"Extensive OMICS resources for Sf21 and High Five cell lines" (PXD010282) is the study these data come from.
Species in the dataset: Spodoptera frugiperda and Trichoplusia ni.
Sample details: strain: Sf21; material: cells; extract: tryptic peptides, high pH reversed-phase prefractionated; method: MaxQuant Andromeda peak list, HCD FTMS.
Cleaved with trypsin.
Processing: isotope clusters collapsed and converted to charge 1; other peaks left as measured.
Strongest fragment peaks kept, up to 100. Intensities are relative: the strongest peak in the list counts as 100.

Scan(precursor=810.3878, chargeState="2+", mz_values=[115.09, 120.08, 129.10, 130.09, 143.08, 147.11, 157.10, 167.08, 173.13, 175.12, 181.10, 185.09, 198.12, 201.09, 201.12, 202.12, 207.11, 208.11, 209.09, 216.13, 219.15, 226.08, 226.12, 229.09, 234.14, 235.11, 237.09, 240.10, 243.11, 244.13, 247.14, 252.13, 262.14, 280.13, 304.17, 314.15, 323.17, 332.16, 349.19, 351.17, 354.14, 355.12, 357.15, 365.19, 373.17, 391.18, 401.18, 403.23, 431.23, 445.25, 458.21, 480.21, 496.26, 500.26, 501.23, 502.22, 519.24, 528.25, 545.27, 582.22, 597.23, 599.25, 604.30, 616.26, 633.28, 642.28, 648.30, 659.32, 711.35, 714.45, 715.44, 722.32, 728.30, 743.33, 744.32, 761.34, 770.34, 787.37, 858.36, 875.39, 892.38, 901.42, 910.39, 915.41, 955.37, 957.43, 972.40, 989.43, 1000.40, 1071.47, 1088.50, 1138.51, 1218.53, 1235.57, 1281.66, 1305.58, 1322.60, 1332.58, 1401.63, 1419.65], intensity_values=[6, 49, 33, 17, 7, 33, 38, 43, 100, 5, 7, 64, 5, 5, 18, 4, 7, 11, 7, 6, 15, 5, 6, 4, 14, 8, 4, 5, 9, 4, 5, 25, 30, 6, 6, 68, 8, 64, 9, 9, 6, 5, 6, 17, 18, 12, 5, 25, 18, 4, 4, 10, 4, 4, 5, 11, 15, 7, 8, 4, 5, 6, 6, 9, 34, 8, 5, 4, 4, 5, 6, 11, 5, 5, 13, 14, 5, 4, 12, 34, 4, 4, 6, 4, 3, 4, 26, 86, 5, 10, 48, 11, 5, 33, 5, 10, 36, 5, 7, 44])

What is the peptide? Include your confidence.
SLPSFVNNQNQEDK
Estimated probability: 0.99

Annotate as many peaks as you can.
[(120.08, "imm F"), (129.10, "y1-H2O"), (130.09, "y1-NH3"), (147.11, "y1"), (157.10, "int. PS-CO"), (167.08, "int. PS-H2O"), (173.13, "a2"), (185.09, "int. PS"), (201.12, "b2"), (207.11, "int. SF-CO"), (219.15, "int. FV-CO"), (229.09, "int. NN"), (235.11, "int. SF"), (243.11, "int. NQ"), (244.13, "y2-H2O"), (247.14, "int. FV"), (262.14, "y2"), (314.15, "int. PSF-H2O"), (332.16, "int. PSF"), (357.15, "int. NNQ"), (373.17, "y3-H2O"), (391.18, "y3"), (431.23, "int. PSFV"), (445.25, "int. LPSF"), (501.23, "y4-H2O"), (502.22, "y4-NH3"), (519.24, "y4"), (545.27, "int. PSFVN"), (616.26, "y5-NH3"), (633.28, "y5"), (659.32, "int. PSFVNN"), (743.33, "y6-H2O"), (744.32, "y6-NH3"), (761.34, "y6"), (858.36, "y7-NH3"), (875.39, "y7"), (972.40, "y8-NH3"), (989.43, "y8"), (1071.47, "y9-NH3"), (1088.50, "y9"), (1218.53, "y10-NH3"), (1235.57, "y10"), (1305.58, "y11-NH3"), (1322.60, "y11"), (1401.63, "y12-H2O"), (1419.65, "y12")]

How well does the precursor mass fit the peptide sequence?
The calculated m/z equals 810.3866; accordingly, the error equals +1.4 ppm.

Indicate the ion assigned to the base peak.
The peak at m/z 173.13 is assigned to a2, which represents the first 2 residues (SL), charge 1+, minus CO.

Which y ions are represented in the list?
y1, y2, y3, y4, y5, y6, y7, y8, y9, y10, y11 and y12.

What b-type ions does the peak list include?
b2.